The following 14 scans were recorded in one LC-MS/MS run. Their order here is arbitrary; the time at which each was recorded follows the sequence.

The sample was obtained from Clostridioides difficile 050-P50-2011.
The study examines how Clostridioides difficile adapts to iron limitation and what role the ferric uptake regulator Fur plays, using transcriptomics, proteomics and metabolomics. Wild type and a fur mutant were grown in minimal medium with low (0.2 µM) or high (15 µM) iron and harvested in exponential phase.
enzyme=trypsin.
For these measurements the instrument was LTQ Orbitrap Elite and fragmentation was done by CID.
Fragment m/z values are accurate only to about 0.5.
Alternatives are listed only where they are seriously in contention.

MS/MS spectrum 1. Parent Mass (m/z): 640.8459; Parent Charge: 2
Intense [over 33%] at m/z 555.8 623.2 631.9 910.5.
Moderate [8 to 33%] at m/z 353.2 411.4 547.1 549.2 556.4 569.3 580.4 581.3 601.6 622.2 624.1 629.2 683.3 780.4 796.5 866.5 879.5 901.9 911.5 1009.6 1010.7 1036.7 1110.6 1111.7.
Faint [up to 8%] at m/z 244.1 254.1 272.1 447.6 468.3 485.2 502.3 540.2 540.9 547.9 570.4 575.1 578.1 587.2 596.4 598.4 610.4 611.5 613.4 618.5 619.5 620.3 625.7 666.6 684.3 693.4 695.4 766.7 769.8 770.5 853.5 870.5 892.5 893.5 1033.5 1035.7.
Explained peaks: 411.4 is y3, 569.3 is y5, 683.3 is y6, 796.5 is y7, 910.5 is y8, 1009.6 is y9, 1110.6 is y10, 555.8 is y10^2+, 272.1 is b3, 485.2 is b5, 598.4 is b6, 870.5 is b9, 1033.5 is b10, 892.5 is y8-H2O, 893.5 is y8-NH3, 254.1 is b3-H2O, 353.2 is b4-H2O, 468.3 is b5-NH3, 580.4 is b6-H2O, 581.3 is b6-NH3, 695.4 is b7-NH3, 853.5 is b9-NH3, 244.1 is a3, 631.9 is prec-H2O^2+, 684.3 is y6 M+1, 911.5 is y8 M+1, 1010.7 is y9 M+1, 1111.7 is y10 M+1
Candidates:
#1 AVTVNLNGTYTK (prob. 0.99)
RT: 41.3 min

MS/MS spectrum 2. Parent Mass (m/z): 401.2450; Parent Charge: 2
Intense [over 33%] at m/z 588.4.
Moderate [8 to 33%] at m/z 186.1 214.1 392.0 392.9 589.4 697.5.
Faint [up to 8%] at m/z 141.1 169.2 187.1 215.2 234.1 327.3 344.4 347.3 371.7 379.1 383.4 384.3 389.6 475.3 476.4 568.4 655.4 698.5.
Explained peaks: 347.3 is y3, 475.3 is y4, 588.4 is y5, 344.4 is y6^2+, 214.1 is b2, 327.3 is b3, 568.4 is b5, 655.4 is b6, 186.1 is a2, 392.0 is prec-H2O^2+, 476.4 is y4 M+1, 589.4 is y5 M+1
Candidates:
#1 NVIQLSK (prob. 0.99)
RT: 31.3 min

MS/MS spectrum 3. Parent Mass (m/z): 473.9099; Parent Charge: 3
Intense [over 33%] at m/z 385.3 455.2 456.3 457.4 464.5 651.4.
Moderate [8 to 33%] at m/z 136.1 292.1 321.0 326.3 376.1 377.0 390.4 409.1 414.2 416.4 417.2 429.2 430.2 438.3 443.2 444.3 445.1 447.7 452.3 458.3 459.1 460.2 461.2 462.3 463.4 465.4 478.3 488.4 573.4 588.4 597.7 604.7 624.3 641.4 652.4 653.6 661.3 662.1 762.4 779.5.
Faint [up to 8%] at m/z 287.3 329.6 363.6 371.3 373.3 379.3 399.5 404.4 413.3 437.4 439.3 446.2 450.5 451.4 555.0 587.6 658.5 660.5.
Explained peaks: 373.3 is y3, 488.4 is y4, 651.4 is y5, 326.3 is y5^2+, 779.5 is y6, 390.4 is y6^2+, 379.3 is b3, 478.3 is b4, 641.4 is b5, 385.3 is b6^2+, 762.4 is y6-NH3, 136.1 is immonium Y, 652.4 is y5 M+1
Candidates:
#1 QSYVYQYDLLK (prob. 0.99)
RT: 59.0 min

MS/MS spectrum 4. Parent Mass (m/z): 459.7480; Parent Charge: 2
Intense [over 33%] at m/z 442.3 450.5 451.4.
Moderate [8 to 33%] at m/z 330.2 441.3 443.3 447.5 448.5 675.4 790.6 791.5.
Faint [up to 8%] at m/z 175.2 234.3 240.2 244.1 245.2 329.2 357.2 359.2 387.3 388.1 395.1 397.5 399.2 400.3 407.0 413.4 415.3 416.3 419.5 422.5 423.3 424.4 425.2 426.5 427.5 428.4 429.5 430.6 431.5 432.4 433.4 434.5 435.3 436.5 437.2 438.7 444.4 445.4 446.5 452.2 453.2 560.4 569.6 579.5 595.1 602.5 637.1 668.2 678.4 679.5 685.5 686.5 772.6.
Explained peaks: 234.3 is y2, 447.5 is y4, 560.4 is y5, 675.4 is y6, 790.6 is y7, 359.2 is b3, 685.5 is b6, 450.5 is prec-H2O^2+, 686.5 is b6 M+1, 791.5 is y7 M+1
Candidates:
#1 KDDINVSK (prob. 0.98)
RT: 13.8 min

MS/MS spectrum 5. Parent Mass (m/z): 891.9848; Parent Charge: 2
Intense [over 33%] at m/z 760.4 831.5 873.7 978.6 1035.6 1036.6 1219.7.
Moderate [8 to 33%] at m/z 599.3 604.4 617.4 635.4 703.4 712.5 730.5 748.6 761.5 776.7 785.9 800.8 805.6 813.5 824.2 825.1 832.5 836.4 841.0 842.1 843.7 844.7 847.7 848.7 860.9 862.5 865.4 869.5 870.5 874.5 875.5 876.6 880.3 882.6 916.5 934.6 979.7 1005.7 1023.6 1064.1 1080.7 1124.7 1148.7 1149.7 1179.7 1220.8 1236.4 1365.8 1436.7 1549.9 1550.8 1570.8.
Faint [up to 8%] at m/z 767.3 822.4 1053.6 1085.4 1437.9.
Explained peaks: 604.4 is y6, 703.4 is y7, 760.4 is y8, 831.5 is y9, 978.6 is y10, 1035.6 is y11, 1148.7 is y12, 1219.7 is y13, 1570.8 is y16, 635.4 is b6, 748.6 is b7, 805.6 is b8, 1023.6 is b10, 1080.7 is b11, 1179.7 is b12, 1365.8 is b14, 1436.7 is b15, 1549.9 is b16, 813.5 is y9-H2O, 617.4 is b6-H2O, 730.5 is b7-H2O, 934.6 is b9-H2O, 761.5 is y8 M+1, 832.5 is y9 M+1, 979.7 is y10 M+1, 1036.6 is y11 M+1, 1149.7 is y12 M+1, 1220.8 is y13 M+1, 1437.9 is b15 M+1, 1550.8 is b16 M+1
Candidates:
#1 VLSTYALGFAGVGEAISK (prob. 0.99)
RT: 73.6 min

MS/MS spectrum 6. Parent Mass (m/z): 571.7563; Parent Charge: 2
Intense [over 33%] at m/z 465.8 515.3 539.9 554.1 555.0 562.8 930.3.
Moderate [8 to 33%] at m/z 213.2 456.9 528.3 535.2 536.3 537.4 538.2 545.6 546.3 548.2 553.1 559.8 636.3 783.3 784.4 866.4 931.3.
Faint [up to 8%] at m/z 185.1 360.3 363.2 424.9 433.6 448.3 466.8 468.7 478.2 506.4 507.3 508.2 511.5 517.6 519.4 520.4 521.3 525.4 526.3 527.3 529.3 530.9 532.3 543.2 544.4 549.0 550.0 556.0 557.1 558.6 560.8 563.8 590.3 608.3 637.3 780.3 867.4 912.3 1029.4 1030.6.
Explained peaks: 363.2 is y3, 478.2 is y4, 535.2 is y5, 636.3 is y6, 783.3 is y7, 930.3 is y8, 465.8 is y8^2+, 1029.4 is y9, 515.3 is y9^2+, 213.2 is b2, 360.3 is b3, 507.3 is b4, 608.3 is b5, 780.3 is b7, 912.3 is y8-H2O, 456.9 is y8-H2O^2+, 590.3 is b5-H2O, 185.1 is a2, 562.8 is prec-H2O^2+, 508.2 is b4 M+1, 784.4 is y7 M+1, 931.3 is y8 M+1, 1030.6 is y9 M+1
Candidates:
#1 IVM(+15.99)M(+15.99)TGDSEK (prob. 0.99)
RT: 14.0 min

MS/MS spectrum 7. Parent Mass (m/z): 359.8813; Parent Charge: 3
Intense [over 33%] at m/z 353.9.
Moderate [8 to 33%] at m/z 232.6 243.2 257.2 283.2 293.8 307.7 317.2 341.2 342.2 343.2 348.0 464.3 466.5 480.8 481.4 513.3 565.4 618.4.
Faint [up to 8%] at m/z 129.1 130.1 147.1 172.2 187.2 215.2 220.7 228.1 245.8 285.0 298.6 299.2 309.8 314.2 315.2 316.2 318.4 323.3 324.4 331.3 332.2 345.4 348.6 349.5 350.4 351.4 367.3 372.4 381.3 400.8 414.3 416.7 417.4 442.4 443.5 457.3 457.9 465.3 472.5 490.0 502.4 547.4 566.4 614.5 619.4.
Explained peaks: 147.1 is y1, 317.2 is y3, 464.3 is y4, 565.4 is y5, 283.2 is y5^2+, 228.1 is b2, 442.4 is b4, 513.3 is b5, 257.2 is b5^2+, 307.7 is b6^2+, 466.5 is b9^2+, 129.1 is y1-H2O, 243.2 is y2-NH3, 618.4 is y6-H2O, 480.8 is y9-H2O^2+, 353.9 is prec-H2O^3+, 465.3 is y4 M+1, 566.4 is y5 M+1
Candidates:
#1 VKDVATFGLK (prob. 0.99)
RT: 39.3 min

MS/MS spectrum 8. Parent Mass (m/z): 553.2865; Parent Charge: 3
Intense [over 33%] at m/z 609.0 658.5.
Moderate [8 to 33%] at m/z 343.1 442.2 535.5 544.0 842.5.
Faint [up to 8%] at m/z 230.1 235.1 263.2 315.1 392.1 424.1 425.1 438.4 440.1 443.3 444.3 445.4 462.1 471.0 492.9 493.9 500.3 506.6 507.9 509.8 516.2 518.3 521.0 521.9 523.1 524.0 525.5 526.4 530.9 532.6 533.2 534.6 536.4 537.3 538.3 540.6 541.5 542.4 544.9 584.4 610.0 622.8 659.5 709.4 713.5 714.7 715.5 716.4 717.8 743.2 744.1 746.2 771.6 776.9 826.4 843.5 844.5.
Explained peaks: 509.8 is y9^2+, 609.0 is y11^2+, 658.5 is y12^2+, 230.1 is b3, 343.1 is b4, 442.2 is b5, 443.3 is b5 M+1
Candidates:
#1 DGGLVVVPM(+15.99)KDSPAEK (prob. 0.99)
RT: 39.7 min

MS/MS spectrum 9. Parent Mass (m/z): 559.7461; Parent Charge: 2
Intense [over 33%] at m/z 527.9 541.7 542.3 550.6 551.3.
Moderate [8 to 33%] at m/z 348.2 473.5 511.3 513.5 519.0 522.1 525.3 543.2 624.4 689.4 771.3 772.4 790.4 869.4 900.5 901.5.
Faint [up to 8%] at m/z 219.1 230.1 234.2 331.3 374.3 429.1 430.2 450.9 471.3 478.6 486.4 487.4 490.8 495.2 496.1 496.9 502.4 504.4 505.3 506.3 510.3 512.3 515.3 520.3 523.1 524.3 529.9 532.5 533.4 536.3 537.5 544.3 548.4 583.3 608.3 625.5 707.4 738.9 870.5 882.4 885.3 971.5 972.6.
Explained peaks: 234.2 is y2, 511.3 is y4, 624.4 is y5, 900.5 is y7, 971.5 is y8, 219.1 is b2, 495.2 is b4, 608.3 is b5, 885.3 is b7, 882.4 is y7-H2O, 348.2 is y3 or b3, 771.3 is b6 or y6, 550.6 is prec-H2O^2+, 512.3 is y4 M+1, 625.5 is y5 M+1, 901.5 is y7 M+1
Candidates:
#1 M(+15.99)AEM(+15.99)LYNSK (prob. 0.99)
RT: 23.5 min

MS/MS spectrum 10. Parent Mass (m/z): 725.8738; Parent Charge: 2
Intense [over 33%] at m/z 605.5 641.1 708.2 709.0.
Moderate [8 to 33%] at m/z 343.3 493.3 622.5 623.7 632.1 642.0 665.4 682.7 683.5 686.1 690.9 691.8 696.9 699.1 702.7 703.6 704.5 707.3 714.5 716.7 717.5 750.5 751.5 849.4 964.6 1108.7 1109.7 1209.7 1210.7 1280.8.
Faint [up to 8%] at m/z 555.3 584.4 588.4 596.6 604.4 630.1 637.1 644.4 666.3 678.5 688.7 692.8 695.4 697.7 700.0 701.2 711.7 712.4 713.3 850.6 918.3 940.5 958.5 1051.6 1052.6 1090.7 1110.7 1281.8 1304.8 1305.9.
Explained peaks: 493.3 is y5, 622.5 is y6, 750.5 is y7, 964.6 is y9, 1051.6 is y10, 1108.7 is y11, 1209.7 is y12, 605.5 is y12^2+, 1280.8 is y13, 641.1 is y13^2+, 343.3 is b4, 958.5 is b10, 1304.8 is b14, 604.4 is y6-H2O, 1090.7 is y11-H2O, 632.1 is y13-H2O^2+, 584.4 is b7-H2O, 683.5 is b8-H2O, 940.5 is b10-H2O, 623.7 is y6 M+1, 751.5 is y7 M+1, 1052.6 is y10 M+1, 1109.7 is y11 M+1, 1281.8 is y13 M+1, 1305.9 is b14 M+1
Candidates:
#1 GIATGSDVKESSTAK (prob. 0.99)
RT: 19.0 min

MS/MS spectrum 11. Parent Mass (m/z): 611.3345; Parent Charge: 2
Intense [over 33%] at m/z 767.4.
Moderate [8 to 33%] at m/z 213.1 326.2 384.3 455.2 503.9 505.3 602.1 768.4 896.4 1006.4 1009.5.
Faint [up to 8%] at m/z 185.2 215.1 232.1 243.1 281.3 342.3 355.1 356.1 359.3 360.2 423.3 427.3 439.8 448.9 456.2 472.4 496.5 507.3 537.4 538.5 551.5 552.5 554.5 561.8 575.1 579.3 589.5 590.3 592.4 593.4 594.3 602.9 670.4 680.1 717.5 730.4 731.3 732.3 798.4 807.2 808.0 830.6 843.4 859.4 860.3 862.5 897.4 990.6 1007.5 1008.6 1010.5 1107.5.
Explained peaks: 232.1 is y2, 360.2 is y3, 670.4 is y5, 767.4 is y6, 384.3 is y6^2+, 896.4 is y7, 1009.5 is y8, 505.3 is y8^2+, 561.8 is y9^2+, 213.1 is b2, 326.2 is b3, 455.2 is b4, 185.2 is a2, 427.3 is a4, 602.1 is prec-H2O^2+, 456.2 is b4 M+1, 768.4 is y6 M+1, 897.4 is y7 M+1, 1010.5 is y8 M+1
Candidates:
#1 VLLEPYFQGR (prob. 0.99)
RT: 59.3 min

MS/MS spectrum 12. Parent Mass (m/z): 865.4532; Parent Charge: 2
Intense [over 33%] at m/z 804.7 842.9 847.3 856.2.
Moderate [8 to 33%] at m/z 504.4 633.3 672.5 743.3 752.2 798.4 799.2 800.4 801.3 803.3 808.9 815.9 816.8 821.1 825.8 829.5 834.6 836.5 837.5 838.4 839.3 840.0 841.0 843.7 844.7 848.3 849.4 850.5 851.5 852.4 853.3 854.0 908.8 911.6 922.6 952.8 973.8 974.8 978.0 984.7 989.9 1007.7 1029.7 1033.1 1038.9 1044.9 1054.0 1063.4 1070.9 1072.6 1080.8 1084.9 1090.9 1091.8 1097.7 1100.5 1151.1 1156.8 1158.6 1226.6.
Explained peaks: 504.4 is y4, 633.3 is y5, 973.8 is y8, 1072.6 is y9, 752.2 is y13^2+, 1097.7 is b10, 1226.6 is b11, 856.2 is prec-H2O^2+
Candidates:
#1 NIEDGEVNLLEPLFK (prob. 0.95)
RT: 76.4 min

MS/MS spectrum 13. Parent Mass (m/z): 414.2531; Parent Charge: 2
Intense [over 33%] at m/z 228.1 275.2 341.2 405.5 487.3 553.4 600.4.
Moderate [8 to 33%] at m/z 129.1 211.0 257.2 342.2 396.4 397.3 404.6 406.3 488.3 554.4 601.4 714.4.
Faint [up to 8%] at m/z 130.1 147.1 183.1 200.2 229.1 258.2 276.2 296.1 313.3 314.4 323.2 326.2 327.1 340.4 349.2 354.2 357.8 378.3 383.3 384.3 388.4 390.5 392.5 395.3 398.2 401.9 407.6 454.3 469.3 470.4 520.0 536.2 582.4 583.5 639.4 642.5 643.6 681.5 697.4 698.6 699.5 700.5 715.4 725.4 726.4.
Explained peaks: 147.1 is y1, 275.2 is y2, 487.3 is y4, 600.4 is y5, 714.4 is y6, 228.1 is b2, 341.2 is b3, 553.4 is b5, 681.5 is b6, 129.1 is y1-H2O, 257.2 is y2-H2O, 469.3 is y4-H2O, 582.4 is y5-H2O, 697.4 is y6-NH3, 211.0 is b2-NH3, 323.2 is b3-H2O, 200.2 is a2, 313.3 is a3, 405.5 is prec-H2O^2+, 488.3 is y4 M+1, 554.4 is b5 M+1, 601.4 is y5 M+1, 698.6 is y6-NH3 M+1, 715.4 is y6 M+1
Candidates:
#1 LNIPDKK (prob. 0.98)
RT: 22.4 min

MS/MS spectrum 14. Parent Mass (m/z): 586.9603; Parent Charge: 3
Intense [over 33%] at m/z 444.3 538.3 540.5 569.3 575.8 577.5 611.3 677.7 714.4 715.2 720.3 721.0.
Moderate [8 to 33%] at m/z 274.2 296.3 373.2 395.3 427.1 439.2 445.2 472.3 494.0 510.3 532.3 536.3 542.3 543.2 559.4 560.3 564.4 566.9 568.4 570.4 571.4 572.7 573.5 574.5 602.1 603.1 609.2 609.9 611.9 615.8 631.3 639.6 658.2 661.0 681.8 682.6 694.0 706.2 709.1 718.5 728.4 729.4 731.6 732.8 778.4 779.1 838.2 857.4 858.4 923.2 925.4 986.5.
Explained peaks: 274.2 is y2, 373.2 is y3, 444.3 is y4, 706.2 is y6, 532.3 is y9^2+, 575.8 is y10^2+, 611.3 is y11^2+, 661.0 is y12^2+, 718.5 is y13^2+, 439.2 is b4, 538.3 is b5, 609.2 is b6, 694.0 is b13^2+, 296.3 is a3 or y5^2+
Candidates:
#1 (-17.03)-QIVDVASQNDDFAVVR (prob. 0.99)
RT: 69.1 min